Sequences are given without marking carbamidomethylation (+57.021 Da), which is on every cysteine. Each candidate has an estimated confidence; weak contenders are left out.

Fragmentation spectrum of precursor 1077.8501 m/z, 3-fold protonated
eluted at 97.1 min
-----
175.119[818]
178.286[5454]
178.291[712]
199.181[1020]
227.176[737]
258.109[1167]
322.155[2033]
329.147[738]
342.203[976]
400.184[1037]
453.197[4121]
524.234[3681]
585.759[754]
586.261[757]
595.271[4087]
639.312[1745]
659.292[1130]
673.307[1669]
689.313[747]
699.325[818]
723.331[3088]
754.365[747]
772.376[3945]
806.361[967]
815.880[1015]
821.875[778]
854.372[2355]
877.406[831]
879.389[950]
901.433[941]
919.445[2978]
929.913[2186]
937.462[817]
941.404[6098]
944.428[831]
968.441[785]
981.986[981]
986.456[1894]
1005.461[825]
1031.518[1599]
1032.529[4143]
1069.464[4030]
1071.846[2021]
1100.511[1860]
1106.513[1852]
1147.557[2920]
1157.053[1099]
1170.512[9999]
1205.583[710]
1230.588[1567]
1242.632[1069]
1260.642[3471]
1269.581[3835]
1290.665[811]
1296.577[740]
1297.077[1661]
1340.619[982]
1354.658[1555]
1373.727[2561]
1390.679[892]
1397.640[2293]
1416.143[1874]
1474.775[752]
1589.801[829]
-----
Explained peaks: y10 1170.512; y8 941.404; b9 1032.529; y3 453.197; y5 595.271; y9 1069.464; b7 772.376; y11 1269.581; y4 524.234; b11 1260.642; y6 723.331; b8 919.445; b10 1147.557; b12 1373.727; y7 854.372; y13 1397.640; y18^2 929.913; y2 322.155; prec-18^3 1071.846; y19^2 986.456; y21^2 1100.511; y10-64 1106.513; b6 673.307; y23^2 1230.588; y22^2 1157.053; b11-18 1242.632; a2 199.181; y12 1340.619; b3 342.203; y17^2 879.389; b8-18 901.433; y8-64 877.406; b14 1589.801; y9-64 1005.461; y13^2 699.325; y1 175.119; y16^2 821.875; y10^2 M+1 586.261; y10^2 585.759; b13 1474.775; b7-18 754.365; b2 227.176; y11-64 1205.583
Suggested sequence: LLDSEDVFIDLLTDSGTGAVTQSMQAAMM[Oxidation]R
Confidence: 95%
Mods: oxidation on M29
Chemical formula: C135H223N35O50S3
Share of listed intensity explained: 78%
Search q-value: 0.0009
Protein match: Tryptophanase (tnaA, Q8XB34)
Species: Escherichia coli
Order taken from the database: S4-D6, S15-T17

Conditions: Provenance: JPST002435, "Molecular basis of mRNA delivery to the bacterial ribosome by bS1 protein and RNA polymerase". Source species: Escherichia coli. Experimental condition: fraction: peptide SEC fraction 6. The protease here was trypsin. Note that the data were acquired on Orbitrap Fusion Lumos with HCD fragmentation.